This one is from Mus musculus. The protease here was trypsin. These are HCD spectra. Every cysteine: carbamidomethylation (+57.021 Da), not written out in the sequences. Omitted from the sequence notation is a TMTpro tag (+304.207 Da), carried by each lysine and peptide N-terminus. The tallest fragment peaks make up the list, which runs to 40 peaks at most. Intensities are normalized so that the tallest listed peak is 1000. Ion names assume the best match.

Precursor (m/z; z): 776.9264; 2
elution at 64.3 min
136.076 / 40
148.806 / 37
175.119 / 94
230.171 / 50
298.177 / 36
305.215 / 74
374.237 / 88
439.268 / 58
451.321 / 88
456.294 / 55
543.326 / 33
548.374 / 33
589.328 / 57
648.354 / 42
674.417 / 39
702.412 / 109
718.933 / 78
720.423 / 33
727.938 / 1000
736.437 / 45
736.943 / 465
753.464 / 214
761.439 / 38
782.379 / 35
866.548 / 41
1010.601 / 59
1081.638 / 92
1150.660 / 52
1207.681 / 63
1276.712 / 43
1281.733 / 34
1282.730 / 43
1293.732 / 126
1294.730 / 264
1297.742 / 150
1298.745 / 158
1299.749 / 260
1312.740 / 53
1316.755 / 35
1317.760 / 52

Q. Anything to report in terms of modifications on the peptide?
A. Yes, this peptide has phosphorylation on S1.

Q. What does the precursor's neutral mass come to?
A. Take the m/z, subtract 1.00728, multiply what remains by 2, and you get 1551.838 Da.

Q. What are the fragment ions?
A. 727.938 -> precursor-H3PO4++, 753.464 -> y7, 702.412 -> b5-H3PO4, 175.119 -> y1, 1081.638 -> y11, 305.215 -> whole tag, 1010.601 -> y10, 439.268 -> y4-NH3, 589.328 -> b4-H3PO4, 456.294 -> y4, 736.437 -> y7-NH3, 866.548 -> y8, 298.177 -> SIP internal, 782.379 -> b5-H2O, 543.326 -> y5

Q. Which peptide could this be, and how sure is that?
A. S[Phospho]AGSIPLSPLAR (very high, 99%)

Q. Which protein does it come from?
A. Microtubule-associated serine/threonine-protein kinase 4 (Mast4, Q811L6), residues 1368 to 1379.

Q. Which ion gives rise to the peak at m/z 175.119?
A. The ion observed at m/z 175.119 is y1. It represents the last residue (R), charge 1+.